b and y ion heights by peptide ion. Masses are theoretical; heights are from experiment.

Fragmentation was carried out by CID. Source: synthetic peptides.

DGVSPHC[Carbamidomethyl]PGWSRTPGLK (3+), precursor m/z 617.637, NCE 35
- 173.056 / 1% "b2"
- 207.639 / 1% "y4 2+"
- 258.163 / 1% "y5 2+"
- 260.197 / 1% "y2"
- 272.124 / 6% "b3"
- 297.138 / 1% "b6 2+"
- 317.218 / 1% "y3"
- 336.214 / 1% "y6 2+"
- 359.156 / 7% "b4"
- 379.730 / 1% "y7 2+"
- 414.271 / 1% "y4"
- 425.679 / 1% "b8 2+"
- 454.190 / 1% "b9 2+"
- 456.209 / 1% "b5"
- 472.769 / 1% "y8 2+"
- 501.280 / 1% "y9 2+"
- 515.319 / 2% "y5"
- 547.230 / 1% "b10 2+"
- 549.806 / 8% "y10 2+"
- 593.268 / 4% "b6"
- 629.822 / 15% "y11 2+"
- 668.796 / 1% "b12 2+"
- 671.420 / 1% "y6"
- 698.351 / 24% "y12 2+"
- 719.320 / 1% "b13 2+"
- 746.878 / 100% "y13 2+"
- 753.298 / 3% "b7"
- 758.452 / 2% "y7"
- 790.394 / 74% "y14 2+"
- 796.357 / 4% "b15 2+"
- 839.928 / 4% "y15 2+"
- 852.899 / 15% "b16 2+"
- 868.438 / 1% "y16 2+"
- 907.373 / 1% "b9"
- 944.531 / 1% "y8"
- 1001.553 / 1% "y9"
- 1098.605 / 4% "y10"
- 1258.636 / 1% "y11"
- 1395.695 / 1% "y12"

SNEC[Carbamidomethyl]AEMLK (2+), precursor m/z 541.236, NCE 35
- 202.082 / 34% "b2"
- 260.197 / 21% "y2"
- 296.162 / 2% "y5 2+"
- 331.125 / 34% "b3"
- 376.177 / 2% "y6 2+"
- 391.237 / 40% "y3"
- 440.699 / 23% "y7 2+"
- 491.155 / 14% "b4"
- 497.720 / 14% "y8 2+"
- 520.280 / 43% "y4"
- 562.193 / 8% "b5"
- 591.317 / 46% "y5"
- 691.235 / 13% "b6"
- 751.348 / 72% "y6"
- 822.276 / 14% "b7"
- 880.390 / 100% "y7"
- 935.360 / 35% "b8"
- 994.433 / 1% "y8"

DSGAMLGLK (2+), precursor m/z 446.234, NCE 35
- 147.113 / 6% "y1"
- 203.066 / 29% "b2"
- 260.088 / 9% "b3"
- 260.197 / 9% "y2"
- 281.175 / 1% "y5 2+"
- 317.218 / 28% "y3"
- 331.125 / 19% "b4"
- 345.204 / 3% "y7 2+"
- 388.720 / 8% "y8 2+"
- 430.302 / 22% "y4"
- 462.165 / 6% "b5"
- 561.343 / 56% "y5"
- 575.249 / 10% "b6"
- 632.271 / 19% "b7"
- 632.380 / 19% "y6"
- 689.401 / 100% "y7"
- 745.355 / 11% "b8"
- 776.433 / 1% "y8"

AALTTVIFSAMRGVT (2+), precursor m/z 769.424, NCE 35
- 219.134 / 1% "y2"
- 256.166 / 1% "b3"
- 276.155 / 1% "y3"
- 357.213 / 1% "b4"
- 361.187 / 1% "y7 2+"
- 432.257 / 2% "y4"
- 458.261 / 1% "b5"
- 491.263 / 1% "y9 2+"
- 557.329 / 3% "b6"
- 563.297 / 3% "y5"
- 591.321 / 1% "y11 2+"
- 631.850 / 32% "b12 2+"
- 634.334 / 4% "y6"
- 641.845 / 1% "y12 2+"
- 660.361 / 48% "b13 2+"
- 670.413 / 2% "b7"
- 698.387 / 1% "y13 2+"
- 709.895 / 100% "b14 2+"
- 721.366 / 4% "y7"
- 733.905 / 1% "y14 2+"
- 817.482 / 2% "b8"
- 868.435 / 4% "y8"
- 904.514 / 2% "b9"
- 975.551 / 2% "b10"
- 981.519 / 5% "y9"
- 1080.587 / 1% "y10"
- 1106.591 / 3% "b11"
- 1181.635 / 1% "y11"
- 1262.693 / 10% "b12"
- 1282.682 / 1% "y12"
- 1319.714 / 12% "b13"
- 1395.766 / 1% "y13"
- 1418.782 / 1% "b14"

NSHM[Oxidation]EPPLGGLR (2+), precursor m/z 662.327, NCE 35
- 288.203 / 1% "y2"
- 306.695 / 1% "y6 2+"
- 339.141 / 4% "b3"
- 345.224 / 1% "y3"
- 355.221 / 1% "y7 2+"
- 356.640 / 1% "b6 2+"
- 402.246 / 6% "y4"
- 405.166 / 1% "b7 2+"
- 486.177 / 6% "b4"
- 490.219 / 1% "b9 2+"
- 493.260 / 2% "y9 2+"
- 515.330 / 3% "y5"
- 518.729 / 1% "b10 2+"
- 561.790 / 100% "y10 2+"
- 575.271 / 1% "b11 2+"
- 605.306 / 8% "y11 2+"
- 612.383 / 4% "y6"
- 615.219 / 20% "b5"
- 709.436 / 47% "y7"
- 712.272 / 1% "b6"
- 809.325 / 1% "b7"
- 838.478 / 17% "y8"
- 922.409 / 6% "b8"
- 979.430 / 1% "b9"
- 985.514 / 18% "y9"
- 1036.452 / 1% "b10"
- 1122.572 / 1% "y10"
- 1149.536 / 2% "b11"

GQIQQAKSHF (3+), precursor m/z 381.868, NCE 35
- 152.076 / 2% "y2 2+"
- 166.086 / 3% "y1"
- 186.087 / 16% "b2"
- 259.640 / 1% "y4 2+"
- 295.158 / 1% "y5 2+"
- 299.171 / 4% "b3"
- 303.145 / 1% "y2"
- 359.188 / 1% "y6 2+"
- 390.177 / 1% "y3"
- 423.217 / 23% "y7 2+"
- 427.230 / 1% "b4"
- 479.759 / 100% "y8 2+"
- 489.759 / 14% "b9 2+"
- 518.272 / 1% "y4"
- 543.788 / 1% "y9 2+"
- 555.289 / 1% "b5"
- 589.309 / 1% "y5"
- 717.368 / 1% "y6"

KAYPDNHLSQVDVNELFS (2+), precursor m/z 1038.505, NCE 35
- 363.203 / 2% "b3"
- 366.202 / 1% "y3"
- 460.255 / 1% "b4"
- 495.245 / 1% "y4"
- 575.282 / 6% "b5"
- 609.288 / 1% "y5"
- 627.317 / 1% "b11 2+"
- 684.831 / 2% "b12 2+"
- 689.325 / 1% "b6"
- 694.346 / 1% "y12 2+"
- 708.356 / 1% "y6"
- 734.365 / 4% "b13 2+"
- 751.368 / 1% "y13 2+"
- 791.386 / 6% "b14 2+"
- 823.383 / 1% "y7"
- 826.384 / 4% "b7"
- 855.908 / 28% "b15 2+"
- 857.408 / 6% "y15 2+"
- 912.450 / 35% "b16 2+"
- 922.452 / 4% "y8"
- 939.468 / 17% "b8"
- 974.458 / 1% "y17 2+"
- 985.984 / 100% "b17 2+"
- 1026.500 / 3% "b9"
- 1050.510 / 1% "y9"
- 1137.542 / 4% "y10"
- 1154.559 / 5% "b10"
- 1250.626 / 2% "y11"
- 1253.627 / 14% "b11"
- 1368.654 / 9% "b12"
- 1387.685 / 1% "y12"
- 1467.723 / 10% "b13"
- 1501.728 / 6% "y13"
- 1581.766 / 2% "b14"
- 1616.755 / 1% "y14"
- 1710.808 / 1% "b15"
- 1713.808 / 5% "y15"
- 1823.892 / 1% "b16"
- 1876.871 / 1% "y16"
- 1947.908 / 1% "y17"

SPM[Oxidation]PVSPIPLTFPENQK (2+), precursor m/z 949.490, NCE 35
- 275.171 / 1% "y2"
- 332.127 / 3% "b3"
- 389.214 / 3% "y3"
- 429.180 / 1% "b4"
- 488.759 / 1% "y8 2+"
- 518.257 / 2% "y4"
- 528.249 / 14% "b5"
- 537.285 / 1% "y9 2+"
- 593.827 / 1% "y10 2+"
- 615.281 / 64% "b6"
- 615.310 / 64% "y5"
- 642.353 / 2% "y11 2+"
- 685.869 / 5% "y12 2+"
- 712.333 / 1% "b7"
- 735.404 / 1% "y13 2+"
- 762.378 / 21% "y6"
- 783.930 / 16% "y14 2+"
- 825.417 / 55% "b8"
- 857.448 / 62% "y15 2+"
- 863.426 / 15% "y7"
- 922.470 / 1% "b9"
- 976.510 / 1% "y8"
- 1035.554 / 9% "b10"
- 1073.563 / 85% "y9"
- 1136.602 / 8% "b11"
- 1186.647 / 3% "y10"
- 1283.670 / 100% "b12"
- 1283.699 / 100% "y11"
- 1370.731 / 54% "y12"
- 1380.723 / 1% "b13"
- 1469.800 / 3% "y13"
- 1509.766 / 2% "b14"
- 1566.853 / 41% "y14"
- 1623.809 / 1% "b15"
- 1713.888 / 2% "y15"
- 1751.867 / 1% "b16"

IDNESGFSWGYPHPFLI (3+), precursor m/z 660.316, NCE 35
- 229.118 / 2% "b2"
- 245.186 / 2% "y2"
- 343.161 / 1% "b3"
- 362.213 / 5% "y6 2+"
- 392.254 / 1% "y3"
- 443.745 / 8% "y7 2+"
- 472.204 / 5% "b4"
- 472.255 / 5% "y8 2+"
- 489.307 / 6% "y4"
- 559.236 / 2% "b5"
- 565.295 / 23% "y9 2+"
- 608.811 / 14% "y10 2+"
- 616.257 / 8% "b6"
- 626.366 / 3% "y5"
- 682.345 / 3% "y11 2+"
- 710.856 / 1% "y12 2+"
- 723.419 / 62% "y6"
- 745.820 / 6% "b13 2+"
- 754.372 / 1% "y13 2+"
- 763.326 / 6% "b7"
- 794.347 / 1% "b14 2+"
- 818.893 / 1% "y14 2+"
- 850.358 / 7% "b8"
- 867.881 / 13% "b15 2+"
- 875.915 / 6% "y15 2+"
- 886.482 / 16% "y7"
- 924.423 / 100% "b16 2+"
- 933.428 / 1% "y16 2+"
- 943.504 / 40% "y8"
- 1036.437 / 2% "b9"
- 1093.458 / 3% "b10"
- 1129.583 / 3% "y9"
- 1216.615 / 1% "y10"
- 1256.522 / 2% "b11"
- 1353.575 / 1% "b12"
- 1363.683 / 1% "y11"
- 1420.705 / 1% "y12"
- 1490.634 / 1% "b13"

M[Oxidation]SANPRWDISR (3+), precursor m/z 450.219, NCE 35
- 175.119 / 1% "y1"
- 188.121 / 1% "y3 2+"
- 235.075 / 12% "b2"
- 245.635 / 5% "y4 2+"
- 262.151 / 9% "y2"
- 306.112 / 5% "b3"
- 337.158 / 5% "b6 2+"
- 338.674 / 2% "y5 2+"
- 375.235 / 17% "y3"
- 416.725 / 12% "y6 2+"
- 420.155 / 8% "b4"
- 465.251 / 83% "y7 2+"
- 487.711 / 3% "b8 2+"
- 490.262 / 5% "y4"
- 517.208 / 1% "b5"
- 522.273 / 48% "y8 2+"
- 544.253 / 23% "b9 2+"
- 557.791 / 70% "y9 2+"
- 587.769 / 19% "b10 2+"
- 601.307 / 100% "y10 2+"
- 673.309 / 1% "b6"
- 676.341 / 5% "y5"
- 1087.499 / 1% "b9"

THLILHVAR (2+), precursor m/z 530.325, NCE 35
- 175.119 / 13% "y1"
- 233.145 / 4% "b4 2+"
- 239.114 / 41% "b2"
- 246.156 / 8% "y2"
- 298.187 / 5% "y5 2+"
- 345.224 / 10% "y3"
- 352.198 / 52% "b3"
- 358.216 / 11% "b6 2+"
- 411.271 / 9% "y7 2+"
- 443.269 / 12% "b8 2+"
- 465.282 / 31% "b4"
- 479.801 / 18% "y8 2+"
- 482.283 / 76% "y4"
- 578.366 / 21% "b5"
- 595.367 / 49% "y5"
- 708.452 / 72% "y6"
- 715.425 / 9% "b6"
- 814.493 / 7% "b7"
- 821.536 / 100% "y7"
- 885.531 / 7% "b8"
- 958.594 / 1% "y8"